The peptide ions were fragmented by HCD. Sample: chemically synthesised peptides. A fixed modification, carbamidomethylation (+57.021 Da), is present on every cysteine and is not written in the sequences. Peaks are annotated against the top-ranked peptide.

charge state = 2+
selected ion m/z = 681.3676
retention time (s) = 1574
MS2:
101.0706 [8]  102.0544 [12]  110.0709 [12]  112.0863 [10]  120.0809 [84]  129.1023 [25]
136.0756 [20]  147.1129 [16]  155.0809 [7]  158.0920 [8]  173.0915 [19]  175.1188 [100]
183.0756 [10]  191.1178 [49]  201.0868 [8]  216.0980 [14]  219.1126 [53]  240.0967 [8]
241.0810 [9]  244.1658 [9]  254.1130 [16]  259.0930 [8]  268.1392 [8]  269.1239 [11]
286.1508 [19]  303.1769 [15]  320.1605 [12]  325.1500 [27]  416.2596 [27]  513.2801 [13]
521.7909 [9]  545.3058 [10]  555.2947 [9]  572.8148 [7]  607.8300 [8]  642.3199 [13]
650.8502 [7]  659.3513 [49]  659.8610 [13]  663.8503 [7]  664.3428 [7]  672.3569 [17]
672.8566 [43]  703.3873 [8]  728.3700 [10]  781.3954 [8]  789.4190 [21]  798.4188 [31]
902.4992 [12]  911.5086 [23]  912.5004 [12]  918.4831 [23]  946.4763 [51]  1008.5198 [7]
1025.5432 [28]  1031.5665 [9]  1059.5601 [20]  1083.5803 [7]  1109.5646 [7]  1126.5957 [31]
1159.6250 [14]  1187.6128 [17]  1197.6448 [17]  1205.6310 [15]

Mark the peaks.
101.07 -> immonium Q, 102.05 -> immonium E, 112.09 -> immonium R-17, 120.08 -> immonium F, 155.08 -> internal AT-18, 158.09 -> y1-17, 173.09 -> internal AT, 175.12 -> y1, 191.12 -> a2, 216.10 -> internal TN, 219.11 -> b2, 286.15 -> y2-17, 303.18 -> y2, 320.16 -> b3, 416.26 -> y3, 513.28 -> y8-17^2, 521.79 -> y8^2, 545.31 -> y4, 607.83 -> y10^2, 642.32 -> y5-17, 659.35 -> y5, 672.36 -> p-18^2, 672.86 -> p-17^2, 703.39 -> b6, 798.42 -> y6-17, 911.51 -> y7-17, 918.48 -> a8, 946.48 -> b8, 1025.54 -> y8-17, 1031.57 -> a9, 1059.56 -> b9, 1126.60 -> y9-17, 1159.63 -> a10, 1187.61 -> b10, 1197.64 -> y10-17

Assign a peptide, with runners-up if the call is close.
#1 FATNLRNEIQR, 99%

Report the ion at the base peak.
m/z 175.1188 = y1; the last residue (R), charge 1+.

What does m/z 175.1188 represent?
Identity of m/z 175.1188: y1 - the last residue (R), charge 1+.